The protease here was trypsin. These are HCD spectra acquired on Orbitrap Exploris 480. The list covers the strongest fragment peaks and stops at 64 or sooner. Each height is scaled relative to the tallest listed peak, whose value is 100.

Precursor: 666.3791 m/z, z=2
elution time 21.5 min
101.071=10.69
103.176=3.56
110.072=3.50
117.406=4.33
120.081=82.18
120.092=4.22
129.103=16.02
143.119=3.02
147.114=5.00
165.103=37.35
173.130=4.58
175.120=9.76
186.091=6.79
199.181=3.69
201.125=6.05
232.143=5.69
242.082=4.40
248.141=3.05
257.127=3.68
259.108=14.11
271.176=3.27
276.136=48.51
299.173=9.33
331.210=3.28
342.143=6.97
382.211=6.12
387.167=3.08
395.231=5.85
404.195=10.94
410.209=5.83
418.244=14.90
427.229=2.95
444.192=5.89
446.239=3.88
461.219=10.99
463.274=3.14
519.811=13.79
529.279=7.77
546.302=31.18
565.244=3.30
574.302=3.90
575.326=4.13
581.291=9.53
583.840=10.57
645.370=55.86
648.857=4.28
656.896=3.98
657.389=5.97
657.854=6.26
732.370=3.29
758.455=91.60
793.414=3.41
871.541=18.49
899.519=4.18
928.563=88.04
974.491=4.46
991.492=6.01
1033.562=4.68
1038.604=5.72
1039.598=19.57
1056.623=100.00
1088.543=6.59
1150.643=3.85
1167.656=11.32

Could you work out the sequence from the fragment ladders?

The uncharged mass of the precursor at m/z 666.3791 (2+) is 1330.744 Da.

y ladder, read from the C-terminal end, beginning with water plus a proton (19.018):
y1 175.120: +156.102 = R
y2 232.143: +57.023 = G
y3 331.210: +99.067 = V
y4 418.244: +87.034 = S
y5 546.302: +128.058 = Q
y6 645.370: +99.068 = V
y7 758.455: +113.085 = L/I
y8 871.541: +113.086 = L/I
y9 928.563: +57.022 = G
y10 1056.623: +128.060 = Q
Interval from the last y ion to the full peptide (MH+): 275.13 = tentatively F + Q, or K + M(+15.99), order unknown

With a proton (1.007) as the starting point, the b ladder from the N-terminus reads:
b2 276.136: +275.129 = tentatively F + Q, or K + M(+15.99), order unknown
b3 404.195: +128.059 = Q
b4 461.219: +57.024 = G
b5 574.302: +113.083 = L/I

The steps fix [275.129]QGLLVQSVGR, where a mass stands for residues that they leave open. L = Leu or Ile.

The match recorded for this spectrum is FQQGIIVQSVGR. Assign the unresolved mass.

275.129 = FQ (calculated 275.127)
The peptide's calculated mass is 1330.736 Da.

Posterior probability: 99%
Peak identities:
immonium Q: 101.071
immonium F: 120.081
y(1): 175.120
y(2): 232.143
a(2): 248.141
internal QQ: 257.127
b(2)-NH3: 259.108
b(2): 276.136
internal QGI: 299.173
y(3): 331.210
b(3)-NH3: 387.167
b(3): 404.195
y(4): 418.244
internal QQGI: 427.229
b(4)-NH3: 444.192
b(4): 461.219
y(10)-H2O^2: 519.811
y(5)-NH3: 529.279
y(5): 546.302
b(5): 574.302
y(11)-H2O^2: 583.840
y(6): 645.370
y(7): 758.455
y(8): 871.541
y(9): 928.563
y(10)-H2O: 1038.604
y(10)-NH3: 1039.598
y(10): 1056.623
y(11)-NH3: 1167.656